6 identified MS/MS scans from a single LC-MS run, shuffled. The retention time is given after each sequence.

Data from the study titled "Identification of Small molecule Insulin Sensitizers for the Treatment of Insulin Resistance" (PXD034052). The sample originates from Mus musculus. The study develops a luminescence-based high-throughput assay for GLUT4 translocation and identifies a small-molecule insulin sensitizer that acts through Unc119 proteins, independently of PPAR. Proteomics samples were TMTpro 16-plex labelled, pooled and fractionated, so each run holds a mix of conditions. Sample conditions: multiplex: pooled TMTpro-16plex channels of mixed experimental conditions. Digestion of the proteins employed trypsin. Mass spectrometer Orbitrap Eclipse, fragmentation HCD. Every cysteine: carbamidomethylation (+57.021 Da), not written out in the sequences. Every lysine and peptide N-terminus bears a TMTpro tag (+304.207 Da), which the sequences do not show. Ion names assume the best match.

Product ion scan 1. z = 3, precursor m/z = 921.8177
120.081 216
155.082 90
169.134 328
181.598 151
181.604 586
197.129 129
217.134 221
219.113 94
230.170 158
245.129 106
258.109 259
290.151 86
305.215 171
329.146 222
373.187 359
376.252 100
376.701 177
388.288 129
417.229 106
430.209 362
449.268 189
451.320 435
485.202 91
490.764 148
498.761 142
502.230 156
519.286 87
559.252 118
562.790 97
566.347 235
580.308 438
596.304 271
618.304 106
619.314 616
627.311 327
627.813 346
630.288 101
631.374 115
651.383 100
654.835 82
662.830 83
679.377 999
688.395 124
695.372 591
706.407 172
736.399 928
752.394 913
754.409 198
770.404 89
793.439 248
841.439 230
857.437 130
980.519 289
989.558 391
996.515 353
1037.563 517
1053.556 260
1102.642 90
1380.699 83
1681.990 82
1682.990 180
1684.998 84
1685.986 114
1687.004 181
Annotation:
679.377,y3-H2O+
736.399,y4-H2O+
752.394,b5+
695.372,b4+
1037.563,y7+
451.320,y1+
430.209,int. GPFQ
373.187,int. PFQ
996.515,b7+
596.304,b3+
566.347,y2+
841.439,y5+
329.146,int. QEA
120.081,imm. F
754.409,y4+
449.268,b2+
305.215,intact tag
502.230,int. PFQE
688.395,b5-CH4SO+
631.374,b4-CH4SO+
519.286,y7++
290.151,int. AAF
Peptide call: GSM(ox)VGPFQEAAFALPVSGMDK [probable, 95%]
Retention time: 74.1 min

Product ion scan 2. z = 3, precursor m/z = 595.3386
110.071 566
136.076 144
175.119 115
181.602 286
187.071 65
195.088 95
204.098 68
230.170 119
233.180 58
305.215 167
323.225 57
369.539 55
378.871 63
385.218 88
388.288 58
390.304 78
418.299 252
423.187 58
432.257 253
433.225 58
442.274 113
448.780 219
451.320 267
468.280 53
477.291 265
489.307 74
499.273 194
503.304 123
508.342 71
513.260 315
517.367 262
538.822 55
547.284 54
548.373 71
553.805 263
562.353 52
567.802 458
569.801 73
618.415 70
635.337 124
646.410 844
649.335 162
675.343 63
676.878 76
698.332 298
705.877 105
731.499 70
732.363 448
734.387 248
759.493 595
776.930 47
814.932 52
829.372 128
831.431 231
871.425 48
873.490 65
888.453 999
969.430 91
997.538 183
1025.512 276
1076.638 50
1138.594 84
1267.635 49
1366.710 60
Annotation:
888.453,y9+
646.410,b3+
759.493,b4+
110.071,imm. H
732.363,y7+
513.260,y10++
1025.512,y10+
477.291,b6++
517.367,b2+
432.257,y4+
418.299,b1+
831.431,y8+
448.780,b5++
305.215,intact tag
175.119,y1+
195.088,int. HG
1138.594,y11+
390.304,a1+
676.878,b10++
569.801,y11++
618.415,a3+
731.499,a4+
675.343,y6+
1366.710,y13+
547.284,y5+
1267.635,y12+
871.425,y9-NH3+
Peptide call: IVEIHGVGQDVASR [confident, 99%]
Retention time: 21.6 min

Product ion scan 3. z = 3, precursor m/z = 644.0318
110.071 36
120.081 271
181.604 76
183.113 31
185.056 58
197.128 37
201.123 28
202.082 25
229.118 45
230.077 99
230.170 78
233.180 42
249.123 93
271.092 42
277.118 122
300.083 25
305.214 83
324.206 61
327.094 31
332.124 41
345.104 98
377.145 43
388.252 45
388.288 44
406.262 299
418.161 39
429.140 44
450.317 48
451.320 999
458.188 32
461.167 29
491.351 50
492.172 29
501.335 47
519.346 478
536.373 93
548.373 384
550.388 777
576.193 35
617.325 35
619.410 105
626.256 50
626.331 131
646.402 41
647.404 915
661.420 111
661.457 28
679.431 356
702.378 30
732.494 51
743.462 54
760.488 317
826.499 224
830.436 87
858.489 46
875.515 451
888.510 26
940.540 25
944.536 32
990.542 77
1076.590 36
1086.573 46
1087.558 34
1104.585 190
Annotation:
451.320,y1+
647.404,b3+
550.388,y2+
519.346,b2+
875.515,b5+
679.431,y3+
760.488,b4+
406.262,b1+
120.081,imm. F
826.499,y4+
1104.585,b7+
277.118,int. FE
661.420,y3-H2O+
619.410,a3+
230.077,int. N(deam)N
345.104,int. DN(deam)N
249.123,int. FE-CO
305.214,intact tag
990.542,b6+
743.462,b4-NH3+
732.494,a4+
491.351,a2+
501.335,b2-H2O+
1086.573,b7-H2O+
858.489,b5-NH3+
229.118,int. LD
377.145,int. N(deam)NF
1076.590,a7+
1087.558,b7-NH3+
458.188,int. LDN(deam)N
492.172,int. DN(deam)NF
201.123,int. LD-CO
940.540,y5+
202.082,int. N(deam)N-CO
Peptide call: TLQLDN(deam)NFEVK [confident, 98%]
Retention time: 43.6 min

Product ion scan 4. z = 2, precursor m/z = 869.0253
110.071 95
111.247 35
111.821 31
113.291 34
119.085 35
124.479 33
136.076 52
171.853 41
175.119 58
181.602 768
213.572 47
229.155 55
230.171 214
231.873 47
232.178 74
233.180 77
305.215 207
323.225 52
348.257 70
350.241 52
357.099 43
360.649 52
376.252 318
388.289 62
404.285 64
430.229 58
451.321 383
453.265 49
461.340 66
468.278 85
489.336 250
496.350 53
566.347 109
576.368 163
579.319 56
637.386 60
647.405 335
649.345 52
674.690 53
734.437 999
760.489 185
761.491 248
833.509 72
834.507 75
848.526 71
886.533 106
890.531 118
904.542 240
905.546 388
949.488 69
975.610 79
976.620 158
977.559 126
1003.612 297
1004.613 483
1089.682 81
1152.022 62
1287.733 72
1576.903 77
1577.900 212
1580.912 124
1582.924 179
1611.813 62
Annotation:
734.437,y4+
451.321,y1+
647.405,b4+
376.252,b1+
1003.612,b8+
489.336,b2+
904.542,b7+
305.215,intact tag
760.489,b5+
576.368,b3+
977.559,y7+
890.531,y6+
566.347,y2+
886.533,b7-H2O+
834.507,y5+ M+1
833.509,y5+
348.257,a1+
461.340,a2+
637.386,y3+
Peptide call: ALSALSGVPADK [confident, 99%]
Retention time: 39.0 min

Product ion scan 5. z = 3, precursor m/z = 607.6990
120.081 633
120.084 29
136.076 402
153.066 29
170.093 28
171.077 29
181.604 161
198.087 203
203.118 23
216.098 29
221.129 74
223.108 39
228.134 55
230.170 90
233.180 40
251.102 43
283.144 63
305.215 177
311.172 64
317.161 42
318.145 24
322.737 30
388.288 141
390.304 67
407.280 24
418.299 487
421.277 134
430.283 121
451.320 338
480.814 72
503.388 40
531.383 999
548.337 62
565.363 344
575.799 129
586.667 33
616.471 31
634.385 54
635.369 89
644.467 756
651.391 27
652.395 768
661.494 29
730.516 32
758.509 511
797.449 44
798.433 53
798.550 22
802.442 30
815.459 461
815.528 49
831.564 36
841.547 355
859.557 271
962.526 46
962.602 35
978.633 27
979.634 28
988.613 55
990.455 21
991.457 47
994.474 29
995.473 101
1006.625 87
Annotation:
531.383,b2+
652.395,y3+
644.467,b3+
120.081,imm. F
758.509,b4+
418.299,b1+
815.459,y4+
136.076,imm. Y
841.547,b5-H2O+
565.363,y2+
451.320,y1+
859.557,b5+
198.087,int. NT-H2O
305.215,intact tag
635.369,y3-NH3+
1006.625,b6+
390.304,a1+
548.337,y2-NH3+
228.134,int. IN
988.613,b6-H2O+
634.385,y3-H2O+
798.433,y4-NH3+
962.526,y5+
797.449,y4-H2O+
251.102,int. YS
503.388,a2+
223.108,int. YS-CO
831.564,a5+
730.516,a4+
616.471,a3+
216.098,int. NT
979.634,a6+ M+1
978.633,a6+
Peptide call: LIINTFYSNK [confident, 99%]
Retention time: 56.6 min

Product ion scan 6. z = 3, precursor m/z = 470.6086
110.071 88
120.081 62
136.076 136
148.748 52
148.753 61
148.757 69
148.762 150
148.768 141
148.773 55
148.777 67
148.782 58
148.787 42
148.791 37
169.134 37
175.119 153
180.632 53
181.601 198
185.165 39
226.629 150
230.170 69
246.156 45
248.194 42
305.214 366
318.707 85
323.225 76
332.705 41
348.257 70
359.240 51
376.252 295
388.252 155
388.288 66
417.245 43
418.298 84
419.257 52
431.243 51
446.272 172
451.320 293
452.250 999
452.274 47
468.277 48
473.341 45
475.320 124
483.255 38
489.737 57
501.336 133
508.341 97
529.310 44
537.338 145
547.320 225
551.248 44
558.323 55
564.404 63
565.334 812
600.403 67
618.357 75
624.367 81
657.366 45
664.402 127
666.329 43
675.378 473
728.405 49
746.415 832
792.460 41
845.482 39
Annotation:
452.250,b1+
746.415,y8+
565.334,b2+
675.378,y7+
305.214,intact tag
547.320,y5+
446.272,y4+
175.119,y1+
537.338,a2+
501.336,b2-CH4SO+
664.402,b3+
618.357,y6+
600.403,b3-CH4SO+
359.240,y3+
728.405,y8-H2O+
246.156,y2+
657.366,y7-H2O+
529.310,y5-H2O+
792.460,b5+
845.482,y9+
Peptide call: M(ox)LVAGATSIAR [confident, 99%]
Retention time: 29.8 min